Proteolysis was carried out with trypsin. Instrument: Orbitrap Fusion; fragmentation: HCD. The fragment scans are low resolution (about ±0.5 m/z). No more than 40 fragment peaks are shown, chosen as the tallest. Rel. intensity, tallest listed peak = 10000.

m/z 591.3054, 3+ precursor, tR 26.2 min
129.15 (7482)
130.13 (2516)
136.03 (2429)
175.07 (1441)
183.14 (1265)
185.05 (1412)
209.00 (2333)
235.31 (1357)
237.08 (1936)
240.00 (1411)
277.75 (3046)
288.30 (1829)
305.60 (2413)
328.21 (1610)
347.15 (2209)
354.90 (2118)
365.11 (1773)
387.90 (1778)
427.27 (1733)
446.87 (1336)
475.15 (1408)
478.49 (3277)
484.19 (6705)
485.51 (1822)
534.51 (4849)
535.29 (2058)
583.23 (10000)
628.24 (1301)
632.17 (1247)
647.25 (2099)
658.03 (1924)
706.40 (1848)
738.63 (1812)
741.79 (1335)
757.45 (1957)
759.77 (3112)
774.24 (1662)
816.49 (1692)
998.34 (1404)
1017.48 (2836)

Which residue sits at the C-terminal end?
R = arginine.

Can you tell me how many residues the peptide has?
Its length is 15 residues.

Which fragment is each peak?
175.07 [y1], 774.24 [y7], 387.90 [y7^2], 237.08 [b2], 365.11 [b3], 183.14 [b3^2], 478.49 [b4], 240.00 [b4^2], 706.40 [b6], 998.34 [b8], 347.15 [b3-18], 209.00 [a2], 628.24 [b10^2 or y6-18], 136.03 [Y immonium]

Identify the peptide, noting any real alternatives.
HVQIDLYEKEEVGGR
Conf.: near certain

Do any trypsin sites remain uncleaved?
Yes; the enzyme missed 1, after K9.